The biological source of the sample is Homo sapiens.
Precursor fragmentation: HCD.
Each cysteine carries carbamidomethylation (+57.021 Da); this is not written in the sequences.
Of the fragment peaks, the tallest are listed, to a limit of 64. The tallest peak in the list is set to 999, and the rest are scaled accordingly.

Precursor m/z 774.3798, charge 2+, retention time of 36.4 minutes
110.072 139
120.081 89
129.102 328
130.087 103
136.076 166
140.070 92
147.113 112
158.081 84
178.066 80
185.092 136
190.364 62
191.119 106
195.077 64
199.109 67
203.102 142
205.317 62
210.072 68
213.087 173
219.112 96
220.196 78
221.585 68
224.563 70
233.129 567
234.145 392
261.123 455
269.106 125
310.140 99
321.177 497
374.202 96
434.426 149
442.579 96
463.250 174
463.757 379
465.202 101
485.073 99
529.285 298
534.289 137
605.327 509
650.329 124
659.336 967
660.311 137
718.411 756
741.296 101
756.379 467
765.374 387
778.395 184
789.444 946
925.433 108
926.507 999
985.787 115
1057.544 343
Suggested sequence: ETPYMHALAAAASSK
Probability: 99%
Competing matches: none found
Mods: none
Theoretical neutral mass: 1546.7450 Da
Precursor mass error: +0.0 ppm
Intensity explained: 76%
Backbone bonds with an ion: 11 of 14
Protein's organism: Homo sapiens
Observed mass: 1546.745 Da
Order not shown by the fragments: E1-T2, P3-Y4
Matched peaks: 926.51 (y10) | 659.34 (y13(2+)) | 789.44 (y9) | 718.41 (y8) | 233.13 (int(PY-CO)) | 605.33 (y7) | 321.18 (y3) | 261.12 (int(PY)) | 234.15 (y2) | 765.37 (parent-H2O(2+)) | 463.76 (y10(2+)) | 1057.54 (y11) | 129.10 (y1-H2O) | 463.25 (y5) | 213.09 (b2-H2O) | 136.08 (Y immonium) | 203.10 (a2) | 110.07 (H immonium) | 534.29 (y6) | 269.11 (int(MH)) | 650.33 (y13-H2O(2+)) | 147.11 (y1) | 925.43 (b8-H2O) | 130.09 (y1-NH3) | 310.14 (b3-H2O) | 374.20 (y4-H2O) | 199.11 (int(TP))